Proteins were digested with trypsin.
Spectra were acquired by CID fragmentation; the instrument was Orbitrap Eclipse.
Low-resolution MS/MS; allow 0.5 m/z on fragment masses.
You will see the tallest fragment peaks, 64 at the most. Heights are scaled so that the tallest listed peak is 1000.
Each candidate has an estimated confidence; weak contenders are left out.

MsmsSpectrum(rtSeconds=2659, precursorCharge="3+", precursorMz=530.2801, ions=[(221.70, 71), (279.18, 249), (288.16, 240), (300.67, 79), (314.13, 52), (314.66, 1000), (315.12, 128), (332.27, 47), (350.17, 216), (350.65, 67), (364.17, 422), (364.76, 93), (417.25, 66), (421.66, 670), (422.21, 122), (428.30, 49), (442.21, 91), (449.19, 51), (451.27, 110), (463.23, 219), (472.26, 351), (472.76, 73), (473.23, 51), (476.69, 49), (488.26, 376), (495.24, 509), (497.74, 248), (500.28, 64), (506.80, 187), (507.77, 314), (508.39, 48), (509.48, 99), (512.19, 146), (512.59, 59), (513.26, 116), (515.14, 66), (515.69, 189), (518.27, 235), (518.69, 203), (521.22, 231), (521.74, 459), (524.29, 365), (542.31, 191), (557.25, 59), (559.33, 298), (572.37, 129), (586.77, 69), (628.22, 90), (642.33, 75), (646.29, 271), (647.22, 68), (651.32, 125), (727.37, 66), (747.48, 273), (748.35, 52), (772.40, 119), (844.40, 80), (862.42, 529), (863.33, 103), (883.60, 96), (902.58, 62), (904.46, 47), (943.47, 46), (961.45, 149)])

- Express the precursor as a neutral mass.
  From (m/z − 1.00728) × 3 we get 1587.818 Da.

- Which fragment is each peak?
  314.66: b3^2; 421.66: b5^2; 862.42: y8; 364.17: b4^2; 488.26: y4; 524.29: parent-18^3; 472.26: b6^2; 559.33: y5; 747.48: y7; 646.29: y6; 279.18: b2^2; 288.16: y2; 463.23: b6-18^2; 542.31: y5-17 or b8-18^2; 515.69: b7^2; 506.80: b7-18^2; 961.45: y9; 651.32: b10^2; 863.33: y8+i; 442.21: b1; 844.40: y8-18; 642.33: b10-18^2; 221.70: b1^2; 586.77: b9^2; 647.22: y6+i; 727.37: b4; 417.25: y3; 557.25: b2; 748.35: y7+i; 943.47: b6

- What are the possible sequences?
  [TMTpro]-HDAVDTSAAELR (high, 99%)

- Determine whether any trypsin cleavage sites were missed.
  Missed cleavages: none.

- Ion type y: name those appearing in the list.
  y2, y3, y4, y5, y6, y7, y8 and y9.

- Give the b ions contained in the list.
  b1, b2, b3, b4, b5, b6, b7, b9 and b10.